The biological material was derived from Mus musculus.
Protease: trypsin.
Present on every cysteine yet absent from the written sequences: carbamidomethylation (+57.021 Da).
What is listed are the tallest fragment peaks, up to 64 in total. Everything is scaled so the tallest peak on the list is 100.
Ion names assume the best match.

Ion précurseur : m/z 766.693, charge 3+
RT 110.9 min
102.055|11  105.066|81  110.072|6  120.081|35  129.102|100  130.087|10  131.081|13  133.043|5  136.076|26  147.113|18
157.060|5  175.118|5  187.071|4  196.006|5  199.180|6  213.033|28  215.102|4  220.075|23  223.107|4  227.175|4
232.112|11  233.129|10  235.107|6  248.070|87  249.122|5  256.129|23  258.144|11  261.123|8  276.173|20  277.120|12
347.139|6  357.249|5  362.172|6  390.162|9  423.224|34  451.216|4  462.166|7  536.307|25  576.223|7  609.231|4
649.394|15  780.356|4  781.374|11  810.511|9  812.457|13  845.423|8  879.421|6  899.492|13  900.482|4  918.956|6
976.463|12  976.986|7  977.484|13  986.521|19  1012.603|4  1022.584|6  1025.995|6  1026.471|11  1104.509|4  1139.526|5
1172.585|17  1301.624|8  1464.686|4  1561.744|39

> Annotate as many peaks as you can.
147.113 [y1], 423.224 [y3], 536.307 [y4], 649.394 [y5], 812.457 [y6], 899.492 [y7], 986.521 [y8], 1172.585 [y10], 1301.624 [y11], 1464.686 [y12], 1561.744 [y13], 781.374 [y13(2+)], 845.423 [y14(2+)], 918.956 [y15(2+)], 976.463 [y16(2+)], 1025.995 [y17(2+)], 248.070 [b2], 347.139 [b3], 462.166 [b4], 609.231 [b5], 129.102 [y1-18], 130.087 [y1-17], 258.144 [y2-18], 220.075 [a2], 187.071 [internal EG], 199.180 [internal II-28], 215.102 [internal VD], 227.175 [internal II], 233.129 [internal PY-28], 249.122 [internal FQ[Deamidated]-28], 261.123 [internal PY], 277.120 [internal FQ[Deamidated]], 362.172 [internal VDF], 451.216 [internal SSYI], 102.055 [immonium E], 120.081 [immonium F], 133.043 [immonium C(cam)], 136.076 [immonium Y]

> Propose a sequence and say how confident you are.
SCVDFKPYEGESSYIIFQ[Deamidated]K
Confidence: very strong, 98%

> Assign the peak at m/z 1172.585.
That peak, m/z 1172.585, is y10: the last 10 residues (GESSYIIFQK), charge 1+.